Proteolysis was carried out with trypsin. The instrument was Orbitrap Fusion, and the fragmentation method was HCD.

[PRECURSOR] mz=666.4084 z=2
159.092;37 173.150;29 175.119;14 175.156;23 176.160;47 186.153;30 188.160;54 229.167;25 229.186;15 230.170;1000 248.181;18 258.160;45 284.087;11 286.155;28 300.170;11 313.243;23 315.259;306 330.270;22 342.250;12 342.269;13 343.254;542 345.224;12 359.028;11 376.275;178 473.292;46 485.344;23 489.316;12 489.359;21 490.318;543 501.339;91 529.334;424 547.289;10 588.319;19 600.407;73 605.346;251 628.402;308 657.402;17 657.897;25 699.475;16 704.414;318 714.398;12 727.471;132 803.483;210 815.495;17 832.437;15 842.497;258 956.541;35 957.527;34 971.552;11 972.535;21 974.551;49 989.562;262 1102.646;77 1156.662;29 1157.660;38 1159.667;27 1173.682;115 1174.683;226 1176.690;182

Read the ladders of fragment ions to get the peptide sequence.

The precursor m/z of 666.4084 at charge 2+ translates to a neutral mass of 1330.802 Da.

Reading the y ions from the C-terminus, with water plus a proton (19.018) as the start:
y1 376.275: +357.257 = K(+229.16)
y2 490.318: +114.043 = N
y3 605.346: +115.028 = D
y4 704.414: +99.068 = V
y5 803.483: +99.069 = V
y6 989.562: +186.079 = W
From the final y ion to the full peptide (MH+): 342.25 = L/I with the terminal +229.16

b series, reading in from the N-terminus, initial value a proton (1.007):
b1 343.254: +342.247 = L/I with the terminal +229.16
b2 529.334: +186.080 = W
b3 628.402: +99.068 = V
b4 727.471: +99.069 = V
b5 842.497: +115.026 = D
b6 956.541: +114.044 = N
From the last b ion up to MH+ less water: 357.26 = K(+229.16)

The assignment is [TMT6plex]-LWVVDNK[TMT6plex], and calculation gives its mass as 1330.801 Da. The steps do not tell L from I, so the letters chosen there are not shown by the ladders.

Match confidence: confident, 99%
Annotation: 159.092 -> immonium W | 230.170 -> cleaved tag | 258.160 -> internal WV-CO | 286.155 -> internal WV | 315.259 -> a(1) | 343.254 -> b(1) | 376.275 -> y(1) | 473.292 -> y(2)-NH3 | 490.318 -> y(2) | 501.339 -> a(2) | 529.334 -> b(2) | 588.319 -> y(3)-NH3 | 600.407 -> a(3) | 605.346 -> y(3) | 628.402 -> b(3) | 657.402 -> precursor-H2O++ | 657.897 -> precursor-NH3++ | 699.475 -> a(4) | 704.414 -> y(4) | 727.471 -> b(4) | 803.483 -> y(5) | 842.497 -> b(5) | 956.541 -> b(6) | 971.552 -> y(6)-H2O | 972.535 -> y(6)-NH3 | 989.562 -> y(6)